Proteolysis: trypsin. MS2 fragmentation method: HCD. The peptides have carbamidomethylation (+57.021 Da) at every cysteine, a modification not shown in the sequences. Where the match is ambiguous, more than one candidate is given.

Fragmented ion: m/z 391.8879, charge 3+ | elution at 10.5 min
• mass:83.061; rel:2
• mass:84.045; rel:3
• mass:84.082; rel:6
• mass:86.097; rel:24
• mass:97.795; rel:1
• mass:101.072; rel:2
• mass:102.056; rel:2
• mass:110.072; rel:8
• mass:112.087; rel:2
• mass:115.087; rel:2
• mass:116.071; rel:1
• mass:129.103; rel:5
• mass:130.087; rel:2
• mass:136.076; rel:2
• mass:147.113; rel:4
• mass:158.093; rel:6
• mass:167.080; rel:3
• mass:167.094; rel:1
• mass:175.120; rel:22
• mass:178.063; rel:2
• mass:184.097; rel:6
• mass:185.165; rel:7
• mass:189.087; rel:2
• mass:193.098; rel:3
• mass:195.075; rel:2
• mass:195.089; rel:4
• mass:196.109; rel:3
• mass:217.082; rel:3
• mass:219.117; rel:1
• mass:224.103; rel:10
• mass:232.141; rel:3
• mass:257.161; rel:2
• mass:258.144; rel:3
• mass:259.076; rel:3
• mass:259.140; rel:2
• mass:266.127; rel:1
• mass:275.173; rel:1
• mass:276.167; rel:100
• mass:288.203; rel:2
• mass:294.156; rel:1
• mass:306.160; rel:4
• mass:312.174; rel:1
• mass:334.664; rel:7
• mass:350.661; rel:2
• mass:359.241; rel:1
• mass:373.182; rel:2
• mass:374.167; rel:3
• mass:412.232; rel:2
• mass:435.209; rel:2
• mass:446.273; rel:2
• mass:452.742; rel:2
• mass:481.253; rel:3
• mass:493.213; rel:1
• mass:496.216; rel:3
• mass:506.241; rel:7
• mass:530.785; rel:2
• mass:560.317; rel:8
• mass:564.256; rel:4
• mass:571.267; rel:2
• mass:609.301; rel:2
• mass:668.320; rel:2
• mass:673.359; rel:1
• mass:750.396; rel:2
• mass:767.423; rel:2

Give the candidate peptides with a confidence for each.
LVGHQNLHQK (0.99)

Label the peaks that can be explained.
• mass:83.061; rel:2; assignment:?
• mass:84.045; rel:3; assignment:imm. Q-NH3
• mass:84.082; rel:6; assignment:imm. K-NH3
• mass:86.097; rel:24; assignment:imm. L/I
• mass:97.795; rel:1; assignment:?
• mass:101.072; rel:2; assignment:imm. Q
• mass:102.056; rel:2; assignment:?
• mass:110.072; rel:8; assignment:imm. H
• mass:112.087; rel:2; assignment:?
• mass:115.087; rel:2; assignment:?
• mass:116.071; rel:1; assignment:?
• mass:129.103; rel:5; assignment:y1-H2O
• mass:130.087; rel:2; assignment:y1-NH3
• mass:136.076; rel:2; assignment:?
• mass:147.113; rel:4; assignment:y1
• mass:158.093; rel:6; assignment:?
• mass:167.080; rel:3; assignment:?
• mass:167.094; rel:1; assignment:?
• mass:175.120; rel:22; assignment:?
• mass:178.063; rel:2; assignment:?
• mass:184.097; rel:6; assignment:?
• mass:185.165; rel:7; assignment:a2
• mass:189.087; rel:2; assignment:?
• mass:193.098; rel:3; assignment:?
• mass:195.075; rel:2; assignment:?
• mass:195.089; rel:4; assignment:?
• mass:196.109; rel:3; assignment:?
• mass:217.082; rel:3; assignment:?
• mass:219.117; rel:1; assignment:?
• mass:224.103; rel:10; assignment:?
• mass:232.141; rel:3; assignment:?
• mass:257.161; rel:2; assignment:y2-H2O
• mass:258.144; rel:3; assignment:y2-NH3
• mass:259.076; rel:3; assignment:?
• mass:259.140; rel:2; assignment:?
• mass:266.127; rel:1; assignment:?
• mass:275.173; rel:1; assignment:y2
• mass:276.167; rel:100; assignment:?
• mass:288.203; rel:2; assignment:?
• mass:294.156; rel:1; assignment:?
• mass:306.160; rel:4; assignment:?
• mass:312.174; rel:1; assignment:?
• mass:334.664; rel:7; assignment:?
• mass:350.661; rel:2; assignment:?
• mass:359.241; rel:1; assignment:?
• mass:373.182; rel:2; assignment:?
• mass:374.167; rel:3; assignment:?
• mass:412.232; rel:2; assignment:y3
• mass:435.209; rel:2; assignment:?
• mass:446.273; rel:2; assignment:?
• mass:452.742; rel:2; assignment:y7^2
• mass:481.253; rel:3; assignment:y8^2
• mass:493.213; rel:1; assignment:?
• mass:496.216; rel:3; assignment:?
• mass:506.241; rel:7; assignment:?
• mass:530.785; rel:2; assignment:y9^2
• mass:560.317; rel:8; assignment:?
• mass:564.256; rel:4; assignment:?
• mass:571.267; rel:2; assignment:?
• mass:609.301; rel:2; assignment:?
• mass:668.320; rel:2; assignment:?
• mass:673.359; rel:1; assignment:?
• mass:750.396; rel:2; assignment:y6-NH3
• mass:767.423; rel:2; assignment:y6

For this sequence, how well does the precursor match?
The expected m/z is 391.8878, making the error +0.4 ppm.

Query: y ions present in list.
y1, y2, y3, y6, y7, y8 and y9.

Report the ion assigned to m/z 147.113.
The m/z 147.113 peak is y1, meaning the last residue (K), charge 1+.

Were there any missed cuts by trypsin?
None were missed.